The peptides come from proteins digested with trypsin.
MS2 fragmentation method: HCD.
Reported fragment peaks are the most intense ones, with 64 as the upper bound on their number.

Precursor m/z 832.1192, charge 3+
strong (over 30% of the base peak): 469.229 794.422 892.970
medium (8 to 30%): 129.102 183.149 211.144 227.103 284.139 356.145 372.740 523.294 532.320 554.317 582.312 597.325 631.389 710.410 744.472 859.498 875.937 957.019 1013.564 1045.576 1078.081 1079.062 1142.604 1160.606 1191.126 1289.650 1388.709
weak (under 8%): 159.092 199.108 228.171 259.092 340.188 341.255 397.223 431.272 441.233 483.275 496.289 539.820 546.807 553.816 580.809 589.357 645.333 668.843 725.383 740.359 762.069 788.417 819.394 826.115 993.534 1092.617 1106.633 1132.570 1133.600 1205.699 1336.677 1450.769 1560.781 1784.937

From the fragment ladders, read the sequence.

The precursor sits at m/z 832.1192 with charge 3+, so the neutral mass is 2493.336 Da.

y series, read from the C-terminus, beginning at water plus a proton (19.018):
y? 431.272: +412.254 = an open gap
y? 532.320: +101.048 = T
y? 631.389: +99.069 = V
y? 744.472: +113.083 = L/I
y? 859.498: +115.026 = D
y? 1045.576: +186.078 = W
y? 1160.606: +115.030 = D
y? 1289.650: +129.044 = E
y? 1388.709: +99.059 = V
y? 1784.937: +396.228 = an open gap
Step from the final y ion to the whole peptide (MH+): 709.41 = an open gap

b series (read from the N-terminus; start 1.007, a proton):
b2 211.144: +210.137 = tentatively L/I + P, order unknown
b3 340.188: +129.044 = E
b4 469.229: +129.041 = E
b5 582.312: +113.083 = L/I
b6 710.410: +128.098 = K
b8 993.534: +283.124 = tentatively P + W, order unknown
b9 1106.633: +113.099 = L/I
b10 1205.699: +99.066 = V

These singly charged ions give only part of the sequence: [210.137]EELK[283.124]LVEDWDLVT[412.254]. I and L are not distinguished.

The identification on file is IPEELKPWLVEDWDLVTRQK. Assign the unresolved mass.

IP accounts for the 210.137 gap (calc. 210.137).
PW accounts for the 283.124 gap (calc. 283.132).
RQK accounts for the 412.254 gap (calc. 412.255).
Whole peptide: calculated 2493.327 Da, measured 2493.336.

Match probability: 0.99
Peak identities: 431.27 -> y3 +RQK; 532.32 -> y4 +T; 631.39 -> y5 +V; 744.47 -> y6 +L; 372.74 -> y6++; 859.50 -> y7 +D; 1045.58 -> y8 +W; 523.29 -> y8++; 1160.61 -> y9 +D; 580.81 -> y9++; 1289.65 -> y10 +E; 645.33 -> y10++; 1388.71 -> y11 +V; 1784.94 -> y14 +PWL; 892.97 -> y14++; 957.02 -> y15++ +K; 1013.56 -> y16++ +L; 1078.08 -> y17++ +E; 1142.60 -> y18++ +E; 762.07 -> y18+++; 1191.13 -> y19++ +P; 794.42 -> y19+++; 211.14 -> b2 +IP; 340.19 -> b3 +E; 469.23 -> b4 +E; 582.31 -> b5 +L; 710.41 -> b6 +K; 993.53 -> b8 +PW; 1106.63 -> b9 +L; 553.82 -> b9++; 1205.70 -> b10 +V; 725.38 -> b12++ +ED; 875.94 -> b14++ +WD; 129.10 -> y1-H2O; 1133.60 -> y18-H2O++; 183.15 -> a2; 441.23 -> a4; 554.32 -> a5; 826.12 -> parent-H2O+++; 199.11 -> internal-PE-CO; 227.10 -> internal-PE; 259.09 -> internal-EE; 284.14 -> internal-PW; 356.15 -> internal-PEE; 397.22 -> internal-PWL; 496.29 -> internal-PWLV; 597.33 -> internal-PEELK; 740.36 -> internal-PWLVED; 159.09 -> immonium W